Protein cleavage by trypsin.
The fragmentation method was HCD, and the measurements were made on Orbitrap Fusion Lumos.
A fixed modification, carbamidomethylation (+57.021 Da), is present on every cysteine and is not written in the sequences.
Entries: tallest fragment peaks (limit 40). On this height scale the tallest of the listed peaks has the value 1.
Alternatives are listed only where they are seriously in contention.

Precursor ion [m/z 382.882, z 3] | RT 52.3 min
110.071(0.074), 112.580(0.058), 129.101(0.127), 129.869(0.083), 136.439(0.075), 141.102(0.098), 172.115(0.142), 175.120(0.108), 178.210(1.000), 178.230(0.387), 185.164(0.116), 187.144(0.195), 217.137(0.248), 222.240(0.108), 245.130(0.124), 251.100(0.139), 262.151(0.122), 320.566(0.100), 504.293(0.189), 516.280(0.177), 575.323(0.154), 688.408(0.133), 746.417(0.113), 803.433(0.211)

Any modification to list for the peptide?
The answer is yes: a diglycine remnant of ubiquitin on K7.

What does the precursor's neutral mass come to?
A neutral mass of 1145.624 Da follows from (m/z − 1.00728) × 3.

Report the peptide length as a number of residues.
Length: 9 residues.

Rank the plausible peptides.
1. MLVDLAK[GG]SR (99%)

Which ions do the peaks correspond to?
175.12 y1; 217.14 a2; 245.13 b2; 262.15 y2; 504.29 y3; 575.32 y4; 688.41 y5; 803.43 y6

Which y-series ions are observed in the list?
y1, y2, y3, y4, y5 and y6.

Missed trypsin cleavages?
No, none.

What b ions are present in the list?
b2.